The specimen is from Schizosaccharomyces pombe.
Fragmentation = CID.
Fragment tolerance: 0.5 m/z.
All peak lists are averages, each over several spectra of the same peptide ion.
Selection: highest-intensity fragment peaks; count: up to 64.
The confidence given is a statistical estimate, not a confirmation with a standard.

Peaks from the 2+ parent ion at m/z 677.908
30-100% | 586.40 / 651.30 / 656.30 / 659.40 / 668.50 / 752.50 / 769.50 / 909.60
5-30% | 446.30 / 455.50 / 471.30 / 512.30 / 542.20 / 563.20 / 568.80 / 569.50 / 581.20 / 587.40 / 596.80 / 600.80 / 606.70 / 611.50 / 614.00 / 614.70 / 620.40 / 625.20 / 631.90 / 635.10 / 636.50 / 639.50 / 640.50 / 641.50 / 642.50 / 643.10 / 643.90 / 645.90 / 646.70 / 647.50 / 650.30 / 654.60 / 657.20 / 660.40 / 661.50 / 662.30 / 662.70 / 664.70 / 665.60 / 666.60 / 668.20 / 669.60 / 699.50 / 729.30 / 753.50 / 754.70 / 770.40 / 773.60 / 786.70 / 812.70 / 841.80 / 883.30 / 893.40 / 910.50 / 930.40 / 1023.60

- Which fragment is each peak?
  446.30 [b4], 455.50 [y8^2], 471.30 [y4-H2O], 512.30 [y9^2], 568.80 [y10^2], 586.40 [y5], 587.40 [y5 isotope], 642.50 [y11^2], 656.30 [b6], 657.20 [b6 isotope], 668.50 [precursor-H2O^2], 699.50 [y6], 752.50 [b7-NH3], 753.50 [b7-NH3 isotope], 769.50 [b7], 770.40 [b7 isotope], 812.70 [y7], 909.60 [y8], 910.50 [y8 isotope], 1023.60 [y9]

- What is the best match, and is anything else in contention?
  1) AFINPLIPLTQK (high)